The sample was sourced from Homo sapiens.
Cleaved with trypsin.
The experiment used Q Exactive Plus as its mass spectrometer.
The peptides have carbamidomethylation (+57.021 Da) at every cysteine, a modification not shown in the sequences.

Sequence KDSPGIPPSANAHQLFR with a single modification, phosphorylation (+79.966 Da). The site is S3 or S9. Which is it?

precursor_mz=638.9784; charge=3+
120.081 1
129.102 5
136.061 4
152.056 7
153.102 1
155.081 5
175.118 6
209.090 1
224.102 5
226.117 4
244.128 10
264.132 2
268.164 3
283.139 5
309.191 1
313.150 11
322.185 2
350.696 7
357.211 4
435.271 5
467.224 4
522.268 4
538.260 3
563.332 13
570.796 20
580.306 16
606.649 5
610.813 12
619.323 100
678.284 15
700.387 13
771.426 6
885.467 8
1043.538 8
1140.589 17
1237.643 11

Supporting ion data: y10^2+ at 570.796, y11^2+ at 619.323 and y10 at 1140.589. Fit: S3, not S9. Localized to S3: KDS[Phospho]PGIPPSANAHQLFR.

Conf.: confident, 99%
Annotation:
- 175.118: y1
- 322.185: y2
- 435.271: y3
- 563.332: y4
- 700.387: y5
- 350.696: y5^2+
- 771.426: y6
- 885.467: y7
- 1043.538: y9
- 522.268: y9^2+
- 1140.589: y10
- 570.796: y10^2+
- 1237.643: y11
- 619.323: y11^2+
- 244.128: b2
- 678.284: b6
- 610.813: y11-NH3^2+
- 226.117: b2-H2O
- 313.150: b3-H3PO4
- 467.224: b5-H3PO4
- 580.306: b6-H3PO4
- 155.081: internal-PG
- 268.164: internal-PGI
- 538.260: internal-PPSANA
- 120.081: imm. F